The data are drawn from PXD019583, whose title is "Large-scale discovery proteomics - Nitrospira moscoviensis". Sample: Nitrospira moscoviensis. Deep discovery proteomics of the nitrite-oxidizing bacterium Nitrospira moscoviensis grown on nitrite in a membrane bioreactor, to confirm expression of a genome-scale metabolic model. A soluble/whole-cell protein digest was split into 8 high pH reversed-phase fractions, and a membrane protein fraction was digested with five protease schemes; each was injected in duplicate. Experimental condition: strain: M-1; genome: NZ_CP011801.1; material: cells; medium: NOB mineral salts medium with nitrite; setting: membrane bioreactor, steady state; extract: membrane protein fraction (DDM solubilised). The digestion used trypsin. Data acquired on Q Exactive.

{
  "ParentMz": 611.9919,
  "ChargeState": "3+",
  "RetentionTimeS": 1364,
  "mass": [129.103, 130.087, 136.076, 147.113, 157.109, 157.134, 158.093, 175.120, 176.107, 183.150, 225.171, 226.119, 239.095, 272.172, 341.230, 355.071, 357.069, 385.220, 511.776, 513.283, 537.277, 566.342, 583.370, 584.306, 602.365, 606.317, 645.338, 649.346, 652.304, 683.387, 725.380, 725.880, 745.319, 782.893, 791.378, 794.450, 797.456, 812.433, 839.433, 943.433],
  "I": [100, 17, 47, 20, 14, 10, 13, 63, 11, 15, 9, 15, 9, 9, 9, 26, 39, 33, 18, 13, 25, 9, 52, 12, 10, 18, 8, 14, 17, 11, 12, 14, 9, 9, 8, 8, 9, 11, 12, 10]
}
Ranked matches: {"RIDQAVETLRDAYQR": 0.99}
Calculated mass: 1832.9493 Da
Bonds covered: 9 of 14
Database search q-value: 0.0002
Peak labels:
y1 +R: 175.120
y4 +AYQ: 537.277
y5 +D: 652.304
y8^2 +TLR: 511.776
y12^2: 725.380
y13^2 +D: 782.893
y14^2 +I: 839.433
b3 +RID: 385.220
b4 +Q: 513.283
b6 +AV: 683.387
b7 +E: 812.433
b11^2: 649.346
y1-18: 157.109
y1-17: 158.093
y6-17: 791.378
prec-17^3: 606.317
imm. Y: 136.076
y12^2 isotope: 725.880